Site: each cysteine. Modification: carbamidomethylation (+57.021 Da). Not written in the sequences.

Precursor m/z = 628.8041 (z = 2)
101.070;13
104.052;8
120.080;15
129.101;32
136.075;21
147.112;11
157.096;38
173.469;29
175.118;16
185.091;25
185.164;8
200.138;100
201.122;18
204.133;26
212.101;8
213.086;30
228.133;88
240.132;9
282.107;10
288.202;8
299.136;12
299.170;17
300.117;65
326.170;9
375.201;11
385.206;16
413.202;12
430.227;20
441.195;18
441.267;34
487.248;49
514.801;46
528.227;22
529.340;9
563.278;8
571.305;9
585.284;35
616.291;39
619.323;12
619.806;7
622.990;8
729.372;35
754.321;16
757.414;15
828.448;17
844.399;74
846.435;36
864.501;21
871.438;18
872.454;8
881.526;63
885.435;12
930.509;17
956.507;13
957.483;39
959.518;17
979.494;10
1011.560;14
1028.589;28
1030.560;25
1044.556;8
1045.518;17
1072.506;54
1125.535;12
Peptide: SPDLDIEGPEGK
Est. probability: 0.99
Molecular formula: C53H85N13O22
Calculated mass: 1255.5932 Da
Share of listed intensity explained: 41%
Bonds covered: 10 of 11
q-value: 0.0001
Neutral mass: 1255.594 Da
Residues the ladder does not order: P9-E10
Peaks accounted for: y1-H2O 129.101, y1 147.112, a2 157.096, b2 185.091, y2 204.133, b3-H2O 282.107, b3 300.117, internal-PDL 326.170, a4 385.206, b4 413.202, y4 430.227, internal-PDLD 441.195, y5 487.248, b5 528.227, y11²⁺ 585.284, y6 616.291, y7 729.372, y8 844.399, y9 957.483, y10 1072.506

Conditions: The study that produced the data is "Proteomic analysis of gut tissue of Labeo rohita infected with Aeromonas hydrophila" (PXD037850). The biological source of the sample is Labeo rohita. Experimental condition: material: intestine tissue; treatment: vehicle (PBS injection); time: 48 hours post infection. Enzyme used for proteolysis: trypsin. Fragmentation: HCD; instrument: Orbitrap Fusion.